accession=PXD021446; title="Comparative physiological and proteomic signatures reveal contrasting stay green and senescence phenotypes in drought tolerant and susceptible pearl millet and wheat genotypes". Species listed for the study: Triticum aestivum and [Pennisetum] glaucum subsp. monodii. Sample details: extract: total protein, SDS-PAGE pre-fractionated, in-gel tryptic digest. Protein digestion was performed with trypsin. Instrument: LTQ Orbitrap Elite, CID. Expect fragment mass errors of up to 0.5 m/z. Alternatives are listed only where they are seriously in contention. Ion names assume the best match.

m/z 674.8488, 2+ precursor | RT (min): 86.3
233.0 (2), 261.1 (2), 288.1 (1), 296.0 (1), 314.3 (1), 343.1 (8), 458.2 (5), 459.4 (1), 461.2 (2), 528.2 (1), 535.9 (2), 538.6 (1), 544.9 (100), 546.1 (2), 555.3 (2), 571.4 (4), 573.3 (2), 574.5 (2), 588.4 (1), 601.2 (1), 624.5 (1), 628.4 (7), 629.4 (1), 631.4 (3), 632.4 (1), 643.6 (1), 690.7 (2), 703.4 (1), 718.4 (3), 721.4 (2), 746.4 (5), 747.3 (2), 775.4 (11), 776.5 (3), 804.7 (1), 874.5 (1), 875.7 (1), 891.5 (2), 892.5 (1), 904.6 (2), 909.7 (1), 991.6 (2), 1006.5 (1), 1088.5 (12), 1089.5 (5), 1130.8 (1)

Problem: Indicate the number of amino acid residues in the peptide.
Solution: The peptide is 12 residues long.

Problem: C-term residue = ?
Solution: Arginine, written R.

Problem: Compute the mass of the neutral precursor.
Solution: 1347.683 Da; that is (m/z − 1.00728) times 2.

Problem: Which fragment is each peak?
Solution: a2 233.0, y3 343.1, y4 458.2, y4 13C 459.4, y10-H2O(2+) 535.9, y10(2+) 544.9, y5 571.4, y6 628.4, y6 13C 629.4, y7 775.4, y7 13C 776.5, b8 891.5, b8 13C 892.5, y8 904.6, y9 991.6, y10 1088.5, y10 13C 1089.5

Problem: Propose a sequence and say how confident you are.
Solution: FLPSEFGIDPAR (prob. 99%)